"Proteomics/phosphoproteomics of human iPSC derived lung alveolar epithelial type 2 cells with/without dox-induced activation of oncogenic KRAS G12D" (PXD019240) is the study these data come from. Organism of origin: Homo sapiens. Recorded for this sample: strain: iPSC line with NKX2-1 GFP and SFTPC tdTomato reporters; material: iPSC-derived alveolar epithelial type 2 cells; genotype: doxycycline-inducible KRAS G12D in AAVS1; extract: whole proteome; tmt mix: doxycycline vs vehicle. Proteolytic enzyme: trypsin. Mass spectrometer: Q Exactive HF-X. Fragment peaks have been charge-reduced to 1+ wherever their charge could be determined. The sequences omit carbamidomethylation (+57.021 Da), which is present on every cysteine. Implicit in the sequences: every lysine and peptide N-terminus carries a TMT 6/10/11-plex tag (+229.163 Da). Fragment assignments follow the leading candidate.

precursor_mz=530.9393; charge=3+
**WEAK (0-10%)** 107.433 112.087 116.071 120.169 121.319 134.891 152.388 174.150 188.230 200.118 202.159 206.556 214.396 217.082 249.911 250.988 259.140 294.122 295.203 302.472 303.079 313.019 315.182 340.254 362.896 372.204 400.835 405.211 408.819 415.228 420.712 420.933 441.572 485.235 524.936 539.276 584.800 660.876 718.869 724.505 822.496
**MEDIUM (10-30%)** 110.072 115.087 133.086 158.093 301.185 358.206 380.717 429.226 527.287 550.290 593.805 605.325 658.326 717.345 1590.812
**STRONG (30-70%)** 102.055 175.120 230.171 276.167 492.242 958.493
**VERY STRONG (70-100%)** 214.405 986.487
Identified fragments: 175.120 is y1; 276.167 is y2; 405.211 is y3; 492.242 is y4; 605.325 is y5; 315.182 is b4++; 372.204 is b5++; 429.226 is b6++; 986.487 is b7; 550.290 is b8++; 593.805 is b9++; 658.326 is b10++; 158.093 is y1-NH3; 259.140 is y2-NH3; 717.345 is y6-NH3; 420.712 is b6-NH3++; 485.235 is b7-NH3++; 584.800 is b9-H2O++; 958.493 is a7; 524.936 is precursor-H2O+++; 1590.812 is precursor; 217.082 is int(SE); 102.055 is imm. E; 112.087 is imm. R-NH3; 230.171 is whole tag
Suggested sequence: RGGENNEISETR 99%
PTMs: only the fixed ones; Explained intensity: 60%; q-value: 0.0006; From protein: Phosphatidylinositol N-acetylglucosaminyltransferase subunit A (PIGA, P37287); Location: 473-484; Organism: Homo sapiens